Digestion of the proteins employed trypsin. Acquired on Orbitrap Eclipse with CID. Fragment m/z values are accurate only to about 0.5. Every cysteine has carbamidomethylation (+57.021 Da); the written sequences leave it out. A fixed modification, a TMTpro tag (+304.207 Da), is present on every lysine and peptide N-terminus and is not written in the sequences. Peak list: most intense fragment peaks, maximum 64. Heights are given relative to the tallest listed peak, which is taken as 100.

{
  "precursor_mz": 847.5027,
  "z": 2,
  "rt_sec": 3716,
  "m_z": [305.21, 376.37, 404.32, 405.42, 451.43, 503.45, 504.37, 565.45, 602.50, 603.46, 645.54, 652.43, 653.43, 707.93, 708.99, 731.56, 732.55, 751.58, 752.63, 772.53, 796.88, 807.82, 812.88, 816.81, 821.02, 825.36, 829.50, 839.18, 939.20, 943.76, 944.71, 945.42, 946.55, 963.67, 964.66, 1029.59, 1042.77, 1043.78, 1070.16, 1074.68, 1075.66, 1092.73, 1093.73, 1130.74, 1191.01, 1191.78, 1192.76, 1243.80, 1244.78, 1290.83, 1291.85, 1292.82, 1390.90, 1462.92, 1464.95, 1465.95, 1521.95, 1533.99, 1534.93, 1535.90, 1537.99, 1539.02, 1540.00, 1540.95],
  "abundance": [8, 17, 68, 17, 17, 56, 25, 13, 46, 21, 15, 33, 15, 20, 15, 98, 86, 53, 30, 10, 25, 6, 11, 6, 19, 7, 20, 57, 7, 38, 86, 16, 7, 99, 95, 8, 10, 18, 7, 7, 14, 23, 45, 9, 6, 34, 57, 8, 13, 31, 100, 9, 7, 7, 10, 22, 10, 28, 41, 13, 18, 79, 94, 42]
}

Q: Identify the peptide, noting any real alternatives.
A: VVVEPDVSNK - very high

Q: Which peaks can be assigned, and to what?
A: {"y6": 963.67, "b4": 731.56, "b1": 404.32, "b2": 503.45, "y4": 751.58, "b3": 602.50, "b6": 943.76, "y8": 1191.78, "y3": 652.43, "y9": 1290.83, "y4 13C": 752.63, "b2 13C": 504.37, "y7": 1092.73, "b3 13C": 603.46, "a1": 376.37, "y1": 451.43, "b1 13C": 405.42, "y3 13C": 653.43, "y7-NH3": 1075.66, "y2": 565.45, "b7": 1042.77, "b9": 1243.80, "y7-H2O": 1074.68}

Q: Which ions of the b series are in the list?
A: b1, b2, b3, b4, b6, b7 and b9.

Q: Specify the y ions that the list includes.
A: y1, y2, y3, y4, y6, y7, y8 and y9.

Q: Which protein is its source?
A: Lysine N-acyltransferase MbtK (DEJ46_25640, A0A5P2AX11), residues 125 to 134.